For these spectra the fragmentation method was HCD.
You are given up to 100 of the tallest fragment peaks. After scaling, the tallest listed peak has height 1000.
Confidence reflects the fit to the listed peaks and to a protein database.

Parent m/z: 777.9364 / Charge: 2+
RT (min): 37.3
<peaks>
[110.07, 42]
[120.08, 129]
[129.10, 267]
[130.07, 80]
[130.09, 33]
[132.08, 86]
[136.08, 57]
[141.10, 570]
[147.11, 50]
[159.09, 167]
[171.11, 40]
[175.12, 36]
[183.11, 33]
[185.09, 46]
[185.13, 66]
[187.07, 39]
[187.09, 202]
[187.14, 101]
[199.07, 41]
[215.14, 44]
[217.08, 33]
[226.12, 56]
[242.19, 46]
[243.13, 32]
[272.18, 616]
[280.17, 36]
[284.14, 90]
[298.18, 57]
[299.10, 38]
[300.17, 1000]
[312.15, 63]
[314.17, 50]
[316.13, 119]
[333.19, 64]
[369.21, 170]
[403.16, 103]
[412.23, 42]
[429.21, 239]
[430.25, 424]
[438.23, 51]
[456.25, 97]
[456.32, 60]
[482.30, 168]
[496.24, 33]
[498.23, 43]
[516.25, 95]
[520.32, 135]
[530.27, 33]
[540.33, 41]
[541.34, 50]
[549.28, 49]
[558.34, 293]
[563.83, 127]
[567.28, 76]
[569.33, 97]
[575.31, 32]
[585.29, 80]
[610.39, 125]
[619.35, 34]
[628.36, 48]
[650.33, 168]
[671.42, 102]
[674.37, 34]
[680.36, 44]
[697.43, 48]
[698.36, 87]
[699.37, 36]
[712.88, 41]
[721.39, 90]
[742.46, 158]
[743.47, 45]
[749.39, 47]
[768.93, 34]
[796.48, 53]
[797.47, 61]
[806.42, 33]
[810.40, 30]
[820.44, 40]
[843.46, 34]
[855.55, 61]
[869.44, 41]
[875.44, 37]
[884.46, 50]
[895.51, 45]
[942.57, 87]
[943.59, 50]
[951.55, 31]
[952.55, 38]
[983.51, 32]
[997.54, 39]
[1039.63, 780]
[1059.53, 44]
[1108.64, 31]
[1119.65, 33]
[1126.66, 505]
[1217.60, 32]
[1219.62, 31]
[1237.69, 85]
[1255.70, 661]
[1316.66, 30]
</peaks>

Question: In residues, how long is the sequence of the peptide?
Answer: Peptide length = 13 residues.

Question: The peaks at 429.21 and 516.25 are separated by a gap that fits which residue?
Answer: Between the peaks lies a gap of 87.04, matching serine (S), for which the residue mass is 87.03.

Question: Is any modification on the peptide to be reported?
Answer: None.

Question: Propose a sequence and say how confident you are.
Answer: LWESPSLAIKPWK
Confidence in the match: near certain, 99%

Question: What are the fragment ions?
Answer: y1 147.11 | y2 333.19 | y3 430.25 | y4 558.34 | y5 671.42 | y6 742.46 | y7 855.55 | y8 942.57 | y9 1039.63 | y9^2+ 520.32 | y10 1126.66 | y10^2+ 563.83 | y11 1255.70 | y11^2+ 628.36 | y12^2+ 721.39 | b2 300.17 | b3 429.21 | b4 516.25 | b8 884.46 | b9 997.54 | y1-18 129.10 | y1-17 130.09 | y3-18 412.23 | y10-18 1108.64 | y11-18 1237.69 | y11-18^2+ 619.35 | y12-17^2+ 712.88 | b4-18 498.23 | a2 272.18 | parent-18^2+ 768.93 | int SP 185.09 | int LA 185.13 | int ES-18 199.07 | int ES 217.08 | int IK 242.19 | int PSL-18 280.17 | int PW 284.14 | int PSL 298.18 | int WE 316.13 | int PSLA 369.21 | int WES 403.16 | int PSLAI 482.30 | int PSLAIK 610.39 | immonium W 159.09

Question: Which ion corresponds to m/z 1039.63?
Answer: m/z 1039.63 is labelled y9, which refers to the last 9 residues (PSLAIKPWK), charge 1+.

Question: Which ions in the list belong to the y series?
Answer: y1, y2, y3, y4, y5, y6, y7, y8, y9, y10, y11 and y12.

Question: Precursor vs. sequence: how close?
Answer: Since the calculated m/z is 777.9376, the error works out to -1.5 ppm.

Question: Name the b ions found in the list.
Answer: b2, b3, b4, b8 and b9.